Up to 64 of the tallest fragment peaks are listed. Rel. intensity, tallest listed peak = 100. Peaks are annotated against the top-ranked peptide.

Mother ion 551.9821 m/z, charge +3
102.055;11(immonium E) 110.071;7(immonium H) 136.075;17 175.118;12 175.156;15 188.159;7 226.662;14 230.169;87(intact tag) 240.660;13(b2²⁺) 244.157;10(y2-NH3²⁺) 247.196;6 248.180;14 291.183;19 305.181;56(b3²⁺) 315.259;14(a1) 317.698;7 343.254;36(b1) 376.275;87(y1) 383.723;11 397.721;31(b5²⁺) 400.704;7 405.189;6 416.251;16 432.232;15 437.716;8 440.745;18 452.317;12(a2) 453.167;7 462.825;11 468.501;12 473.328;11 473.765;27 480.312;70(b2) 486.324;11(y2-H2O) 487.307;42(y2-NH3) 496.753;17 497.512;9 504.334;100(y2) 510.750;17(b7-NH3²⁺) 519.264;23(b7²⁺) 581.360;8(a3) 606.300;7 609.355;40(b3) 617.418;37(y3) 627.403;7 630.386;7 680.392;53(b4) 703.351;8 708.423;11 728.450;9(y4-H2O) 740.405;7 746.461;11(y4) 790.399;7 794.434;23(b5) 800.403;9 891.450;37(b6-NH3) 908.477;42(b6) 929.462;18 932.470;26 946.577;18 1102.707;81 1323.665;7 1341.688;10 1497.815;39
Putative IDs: {"(+229.16)-LHEANNELQK(+229.16)": "99%"}
Modifications: a TMT 6/10/11-plex tag on the N-terminus and a TMT 6/10/11-plex tag on K10; Chemical formula: C66[13C]8H122N18[15N]2O22; Monoisotopic mass: 1652.9252 Da; Precursor error: -0.4 ppm; Explained intensity: 62%; Bond coverage: 9 of 9; From protein: Protein Hook homolog 3 (Hook3, Q8BUK6); Residues: 555-564; Order not shown by the fragments: none

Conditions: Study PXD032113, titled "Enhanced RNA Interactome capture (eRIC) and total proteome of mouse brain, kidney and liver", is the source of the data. The sample derives from Mus musculus. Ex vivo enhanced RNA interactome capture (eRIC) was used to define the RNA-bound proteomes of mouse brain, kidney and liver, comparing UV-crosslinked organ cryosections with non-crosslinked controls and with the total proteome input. Recorded for this sample: strain: C57BL/6J; genotype: wild type. Digest: trypsin. Instrument used: Orbitrap Fusion Lumos.